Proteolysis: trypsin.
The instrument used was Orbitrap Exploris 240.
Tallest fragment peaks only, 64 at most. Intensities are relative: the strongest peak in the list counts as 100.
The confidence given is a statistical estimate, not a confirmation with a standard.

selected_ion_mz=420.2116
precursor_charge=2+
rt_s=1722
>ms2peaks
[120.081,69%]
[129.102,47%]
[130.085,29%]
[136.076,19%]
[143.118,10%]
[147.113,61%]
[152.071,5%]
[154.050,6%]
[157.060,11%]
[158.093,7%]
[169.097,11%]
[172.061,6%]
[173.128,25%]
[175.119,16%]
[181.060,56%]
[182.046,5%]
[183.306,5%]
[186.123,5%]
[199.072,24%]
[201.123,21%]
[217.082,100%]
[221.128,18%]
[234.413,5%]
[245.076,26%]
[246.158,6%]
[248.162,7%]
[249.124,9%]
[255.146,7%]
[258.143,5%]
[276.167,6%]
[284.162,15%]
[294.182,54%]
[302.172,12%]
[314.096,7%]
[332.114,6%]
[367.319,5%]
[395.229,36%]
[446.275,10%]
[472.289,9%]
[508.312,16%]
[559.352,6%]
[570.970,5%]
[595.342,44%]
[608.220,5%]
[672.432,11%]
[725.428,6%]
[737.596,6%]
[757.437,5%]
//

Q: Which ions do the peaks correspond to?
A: 147.11 -> y1, 294.18 -> y2, 395.23 -> y3, 508.31 -> y4, 595.34 -> y5, 245.08 -> b2, 332.11 -> b3, 129.10 -> y1-H2O, 130.09 -> y1-NH3, 314.10 -> b3-H2O, 217.08 -> a2, 173.13 -> SL-CO internal, 201.12 -> SL internal, 221.13 -> TF-CO internal, 249.12 -> TF internal, 284.16 -> SLT-H2O internal, 302.17 -> SLT internal, 120.08 -> immonium F

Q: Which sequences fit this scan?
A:
  DESLTFK 0.98

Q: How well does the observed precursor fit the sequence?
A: The expected m/z is 420.2109, making the error +1.7 ppm.

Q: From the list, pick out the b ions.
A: b2 and b3.

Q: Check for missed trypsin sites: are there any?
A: None.

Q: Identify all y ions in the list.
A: y1, y2, y3, y4 and y5.